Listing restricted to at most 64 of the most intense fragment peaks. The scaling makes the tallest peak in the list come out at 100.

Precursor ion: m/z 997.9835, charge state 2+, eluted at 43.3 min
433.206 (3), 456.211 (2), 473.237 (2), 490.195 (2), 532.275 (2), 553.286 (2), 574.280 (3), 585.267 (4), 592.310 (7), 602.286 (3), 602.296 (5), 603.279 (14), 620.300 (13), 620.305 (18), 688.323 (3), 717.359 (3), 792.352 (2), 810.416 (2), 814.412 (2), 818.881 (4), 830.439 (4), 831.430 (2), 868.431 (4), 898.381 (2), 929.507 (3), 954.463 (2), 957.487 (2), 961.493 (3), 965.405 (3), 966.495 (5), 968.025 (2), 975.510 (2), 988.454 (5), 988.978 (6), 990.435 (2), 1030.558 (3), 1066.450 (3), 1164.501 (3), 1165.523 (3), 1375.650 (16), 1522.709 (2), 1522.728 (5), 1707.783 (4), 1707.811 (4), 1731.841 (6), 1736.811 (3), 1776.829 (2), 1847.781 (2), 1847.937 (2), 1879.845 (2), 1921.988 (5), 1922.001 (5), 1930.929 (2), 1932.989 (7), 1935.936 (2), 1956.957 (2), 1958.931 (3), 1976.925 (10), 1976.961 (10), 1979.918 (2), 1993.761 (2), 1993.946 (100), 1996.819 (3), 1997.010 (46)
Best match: SGLTNFPIVTGDM(ox)NVGDNK 99%
Mods: oxidation on M13; Chemical formula: C84H135N23O31S; Share of listed intensity explained: 28%; Bonds covered: 10 of 18; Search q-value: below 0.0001; Source protein: DUF4270 family protein (D1632_15710, A0A3M7L9W1); Position in protein: 324-342; Protein's organism: Chryseobacterium nematophagum; Precursor neutral mass: 1993.952 Da
Matched peaks: {"620.31": "b(6)", "1375.65": "y(13)", "603.28": "b(6)-NH3", "592.31": "a(6)", "988.98": "parent-H2O²⁺", "1522.73": "y(14)", "602.30": "b(6)-H2O", "818.88": "y(15)²⁺", "830.44": "b(8)", "929.51": "b(9)", "1066.45": "y(10)", "717.36": "b(7)", "965.41": "y(9)", "688.32": "y(13)²⁺", "1165.52": "y(11)", "433.21": "y(4)", "1030.56": "b(10)", "456.21": "b(5)-NH3", "532.28": "y(5)", "473.24": "b(5)", "954.46": "y(18)²⁺"}

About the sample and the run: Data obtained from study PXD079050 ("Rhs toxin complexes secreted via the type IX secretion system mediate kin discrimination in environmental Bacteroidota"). Source species: Chryseobacterium nematophagum. Sample conditions: material: culture supernatant (secreted proteins); time: overnight culture; extract: TCA precipitation. Protease used: trypsin. The data come from timsTOF HT.